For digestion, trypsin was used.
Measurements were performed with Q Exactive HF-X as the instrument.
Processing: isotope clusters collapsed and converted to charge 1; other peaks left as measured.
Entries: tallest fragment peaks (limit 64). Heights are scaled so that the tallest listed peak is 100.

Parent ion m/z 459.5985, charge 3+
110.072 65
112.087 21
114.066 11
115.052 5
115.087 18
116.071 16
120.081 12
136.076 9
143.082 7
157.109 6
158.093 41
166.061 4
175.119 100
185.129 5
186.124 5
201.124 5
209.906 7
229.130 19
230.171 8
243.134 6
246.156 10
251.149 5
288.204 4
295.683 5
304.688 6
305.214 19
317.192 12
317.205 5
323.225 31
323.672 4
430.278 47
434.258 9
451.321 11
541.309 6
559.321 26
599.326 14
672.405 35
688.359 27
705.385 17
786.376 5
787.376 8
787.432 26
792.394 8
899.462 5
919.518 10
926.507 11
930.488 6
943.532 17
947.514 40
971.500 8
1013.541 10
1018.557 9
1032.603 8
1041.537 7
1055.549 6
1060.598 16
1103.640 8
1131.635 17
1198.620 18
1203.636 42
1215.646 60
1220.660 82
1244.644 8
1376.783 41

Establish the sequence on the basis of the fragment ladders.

Given a precursor m/z of 459.5985 and a charge of 3+, the neutral mass equals 1375.774 Da.

The y series is read from the C-terminus and starts from water plus a proton (19.018):
y1 175.119: +156.101 = R
y2 246.156: +71.037 = A
y3 317.192: +71.036 = A
y4 430.278: +113.086 = L/I
y5 559.321: +129.043 = E
y6 672.405: +113.084 = L/I
y7 787.432: +115.027 = D
y8 943.532: +156.100 = R
Taking the last y ion from MH+ leaves 433.25 = E with the terminal +304.21

b series, read from the N-terminus, starting from a proton (1.007):
b1 434.258: +433.251 = E with the terminal +304.21
b3 705.385: +271.127 = perhaps D + R (order unknown)
b5 947.514: +242.129 = perhaps E + L/I (order unknown)
b6 1060.598: +113.084 = L/I
b7 1131.635: +71.037 = A
Delta mass, final b ion to full peptide (MH+ minus water): 227.14 = perhaps A + R, or L/I + N, or Q + V (order unknown)

The matching sequence is [TMTpro]-ERDLELAAR, which has a calculated mass of 1375.774 Da. The masses do not tell L from I, so that choice is not read from the ladders.

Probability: 99%
Assigned peaks:
175.119 → y1 +R
246.156 → y2 +A
317.192 → y3 +A
430.278 → y4 +L
559.321 → y5 +E
672.405 → y6 +L
787.432 → y7 +D
943.532 → y8 +R
434.258 → b1 +[TMTpro]-E
295.683 → b2(2+) +R
705.385 → b3 +D
947.514 → b5 +LE
1060.598 → b6 +L
1131.635 → b7 +A
157.109 → y1-H2O
158.093 → y1-NH3
229.130 → y2-NH3
541.309 → y5-H2O
926.507 → y8-NH3
688.359 → b3-NH3
930.488 → b5-NH3
919.518 → a5
1032.603 → a6
1103.640 → a7
1376.783 → precursor
115.087 → int. AA-CO
143.082 → int. AA
185.129 → int. LA
243.134 → int. LE
112.087 → imm. R-NH3
305.214 → intact tag